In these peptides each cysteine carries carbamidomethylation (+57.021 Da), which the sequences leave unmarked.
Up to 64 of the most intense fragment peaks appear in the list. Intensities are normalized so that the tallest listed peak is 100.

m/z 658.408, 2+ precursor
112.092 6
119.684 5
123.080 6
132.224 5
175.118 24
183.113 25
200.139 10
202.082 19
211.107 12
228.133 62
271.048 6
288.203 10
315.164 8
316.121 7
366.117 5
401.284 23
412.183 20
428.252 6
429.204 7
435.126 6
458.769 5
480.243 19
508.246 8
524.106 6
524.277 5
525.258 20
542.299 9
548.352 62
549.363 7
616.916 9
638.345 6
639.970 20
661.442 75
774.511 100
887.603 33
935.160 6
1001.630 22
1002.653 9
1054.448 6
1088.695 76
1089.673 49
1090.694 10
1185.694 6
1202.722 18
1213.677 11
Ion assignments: y1 (175.12), a2 (200.14), internal NS (202.08), b2-NH3 (211.11), b2 (228.13), y2 (288.20), b3 (315.16), internal NSN (316.12), y3 (401.28), b4-NH3 (412.18), b4 (429.20), b5-H2O (524.28), b5-NH3 (525.26), b5 (542.30), y4 (548.35), b6-NH3 (638.35), y5 (661.44), y6 (774.51), y7 (887.60), y9 (1088.70), y10-NH3 (1185.69), y10 (1202.72)
Peptide matches:
1. LNSNLLLFILR, probability 99%
Modifications: none; Calculated mass: 1314.8024 Da; Cleavages seen: 10 of 10; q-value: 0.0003; Source protein: Putative peptide biosynthesis protein YydG (yydG, Q45595); Residues: 249-259; Organism: Bacillus subtilis; Neutral mass: 1314.801 Da

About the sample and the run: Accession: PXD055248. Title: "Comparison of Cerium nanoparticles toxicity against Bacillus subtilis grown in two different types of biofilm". Origin (species): Bacillus subtilis. Protein digestion was performed with trypsin. What were the spectra measured on? Q Exactive.